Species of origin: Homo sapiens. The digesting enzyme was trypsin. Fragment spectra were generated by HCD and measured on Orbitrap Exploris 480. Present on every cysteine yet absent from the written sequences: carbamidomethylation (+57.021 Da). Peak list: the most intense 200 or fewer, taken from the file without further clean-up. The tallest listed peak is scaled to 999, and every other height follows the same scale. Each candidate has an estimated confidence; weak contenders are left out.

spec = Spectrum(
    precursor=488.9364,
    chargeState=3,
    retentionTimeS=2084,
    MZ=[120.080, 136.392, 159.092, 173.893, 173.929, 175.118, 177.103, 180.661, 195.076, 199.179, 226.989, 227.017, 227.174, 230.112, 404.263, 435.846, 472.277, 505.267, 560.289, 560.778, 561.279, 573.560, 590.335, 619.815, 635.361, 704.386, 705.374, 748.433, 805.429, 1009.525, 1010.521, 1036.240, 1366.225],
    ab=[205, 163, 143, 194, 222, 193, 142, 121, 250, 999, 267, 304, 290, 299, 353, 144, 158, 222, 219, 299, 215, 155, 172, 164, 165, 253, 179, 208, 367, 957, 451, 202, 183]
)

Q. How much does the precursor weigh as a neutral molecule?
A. From (m/z − 1.00728) × 3 we get 1463.787 Da.

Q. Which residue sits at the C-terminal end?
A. R (arginine).

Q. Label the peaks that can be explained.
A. a2 = 199.179 | y8 = 1009.525 | y8 isotope = 1010.521 | y6 = 805.429 | y3 = 404.263 | internal TQ = 230.112 | y9-17(2+) = 560.778 | b2 = 227.174 | y5 = 704.386 | y8(2+) = 505.267 | y9-18(2+) = 560.289 | y9-17(2+) isotope = 561.279 | immonium F = 120.080 | y1 = 175.118 | y4 = 590.335 | y10(2+) = 619.815 | immonium W = 159.092

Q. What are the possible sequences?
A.
- LLTQGFTNWTKR (99%)

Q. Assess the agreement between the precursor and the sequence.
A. Calculation gives m/z 488.9368, hence an error of -0.8 ppm.